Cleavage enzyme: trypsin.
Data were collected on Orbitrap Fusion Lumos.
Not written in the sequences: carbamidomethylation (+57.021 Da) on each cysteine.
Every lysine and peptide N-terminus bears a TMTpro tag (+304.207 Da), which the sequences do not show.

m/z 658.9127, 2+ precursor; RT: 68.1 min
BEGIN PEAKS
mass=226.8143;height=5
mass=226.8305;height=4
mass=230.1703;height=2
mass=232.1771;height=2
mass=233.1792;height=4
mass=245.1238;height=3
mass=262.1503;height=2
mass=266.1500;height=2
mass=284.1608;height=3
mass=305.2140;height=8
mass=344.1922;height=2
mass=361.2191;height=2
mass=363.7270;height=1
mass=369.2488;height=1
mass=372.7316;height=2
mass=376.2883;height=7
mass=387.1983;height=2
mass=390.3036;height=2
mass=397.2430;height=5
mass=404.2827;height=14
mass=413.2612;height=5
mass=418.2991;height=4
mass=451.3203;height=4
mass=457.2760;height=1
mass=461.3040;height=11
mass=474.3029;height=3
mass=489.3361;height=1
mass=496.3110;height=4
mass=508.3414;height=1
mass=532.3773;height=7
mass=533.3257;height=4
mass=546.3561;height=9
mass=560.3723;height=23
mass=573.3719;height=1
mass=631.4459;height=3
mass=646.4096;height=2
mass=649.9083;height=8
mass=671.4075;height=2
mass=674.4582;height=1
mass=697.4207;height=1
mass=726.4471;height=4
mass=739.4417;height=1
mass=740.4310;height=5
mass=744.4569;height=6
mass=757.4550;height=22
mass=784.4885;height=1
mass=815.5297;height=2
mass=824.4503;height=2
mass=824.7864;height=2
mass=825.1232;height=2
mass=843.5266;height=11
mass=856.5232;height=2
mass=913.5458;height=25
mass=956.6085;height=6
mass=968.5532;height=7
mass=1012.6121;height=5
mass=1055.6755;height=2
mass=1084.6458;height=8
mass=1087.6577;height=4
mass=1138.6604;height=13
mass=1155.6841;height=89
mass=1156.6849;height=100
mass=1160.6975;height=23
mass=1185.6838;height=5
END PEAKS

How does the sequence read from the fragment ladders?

Precursor m/z 658.9127 at 2+ works out to 1315.811 Da neutral mass.

Reading from the C-terminal end, the y series starts at water plus a proton (19.018):
y2 262.1503: +243.1325 = tentatively R + S, order unknown
y3 361.2191: +99.0688 = V
y4 474.3029: +113.0838 = L/I
y5 573.3719: +99.0690 = V
y7 757.4550: +184.0831 = tentatively P + S, order unknown
y8 856.5232: +99.0682 = V
y9 913.5458: +57.0226 = G
Last y -> MH+ (whole peptide): 403.27 = V with the terminal +304.21

Stepping through the b ions from the N-terminus, beginning from a proton (1.007):
b1 404.2827: +403.2754 = V with the terminal +304.21
b2 461.3040: +57.0213 = G
b3 560.3723: +99.0683 = V
b5 744.4569: +184.0846 = tentatively P + S, order unknown
b6 843.5266: +99.0697 = V
b7 956.6085: +113.0819 = L/I
b8 1055.6755: +99.0670 = V
Last b -> MH+ - H2O (whole peptide): 243.13 = tentatively R + S, order unknown

The steps fix VGV[184.0846 Da]VLV[243.1325 Da], where a mass stands for residues that they leave open. I and L are not distinguished.

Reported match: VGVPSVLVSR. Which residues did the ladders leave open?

PS accounts for the 184.0846 gap (calc. 184.085).
SR accounts for the 243.1325 gap (calc. 243.133).
Calculated mass 1315.815 Da; observed 1315.811 Da.

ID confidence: confident
Assignments: 245.1238: y2-NH3, 262.1503: y2, 266.1500: internal VPS-H2O, 284.1608: internal VPS, 305.2140: intact tag, 344.1922: y3-NH3, 361.2191: y3, 376.2883: a1, 397.2430: internal PSVL, 404.2827: b1, 457.2760: y9^2, 461.3040: b2, 474.3029: y4, 496.3110: internal PSVLV, 532.3773: a3, 560.3723: b3, 573.3719: y5, 649.9083: prec-H2O^2, 726.4471: b5-H2O, 739.4417: y7-H2O, 740.4310: y7-NH3, 744.4569: b5, 757.4550: y7, 815.5297: a6, 843.5266: b6, 856.5232: y8, 913.5458: y9, 956.6085: b7, 1055.6755: b8